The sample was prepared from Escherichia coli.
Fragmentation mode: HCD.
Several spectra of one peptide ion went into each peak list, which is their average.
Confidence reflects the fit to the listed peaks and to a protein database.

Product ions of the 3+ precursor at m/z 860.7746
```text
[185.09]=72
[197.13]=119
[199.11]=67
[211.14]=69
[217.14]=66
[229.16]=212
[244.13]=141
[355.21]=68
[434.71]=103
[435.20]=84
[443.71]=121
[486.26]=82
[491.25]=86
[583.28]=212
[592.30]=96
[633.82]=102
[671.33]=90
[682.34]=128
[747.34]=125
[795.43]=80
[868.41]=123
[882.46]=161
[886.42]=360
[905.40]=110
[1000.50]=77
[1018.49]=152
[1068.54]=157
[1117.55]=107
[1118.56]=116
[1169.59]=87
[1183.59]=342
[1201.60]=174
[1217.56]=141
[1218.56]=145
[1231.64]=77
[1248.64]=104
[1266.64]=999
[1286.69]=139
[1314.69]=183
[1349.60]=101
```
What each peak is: 583.28 y5 | 682.34 y6 +V | 795.43 y7 +L | 882.46 y8 +S | 1068.54 y9 +W | 1169.59 y10 +T | 1266.64 y11 +P | 633.82 y11^2 | 671.33 b5 | 886.42 b7 +NT | 443.71 b7^2 | 1201.60 b10 +ITT | 1314.69 b11 +I | 1248.64 y11-H2O | 868.41 b7-H2O | 434.71 b7-H2O^2 | 435.20 b7-NH3^2 | 491.25 b8-H2O^2 | 1183.59 b10-H2O | 592.30 b10-H2O^2 | 1286.69 a11 | 199.11 PT internal | 211.14 IP internal
Proposed sequence: VRNWDNTITTIPTWSLVSDSFK (confidence 0.90)
Formula: C117H178N30O36
Backbone bonds with an ion: 10 of 21
Source protein: Mechanosensing system component YbdG (ybdG, P0AAT4)
Taxon: Escherichia coli
Order taken from the database: V1-D5, N6-T7, I8-T10, S18-K22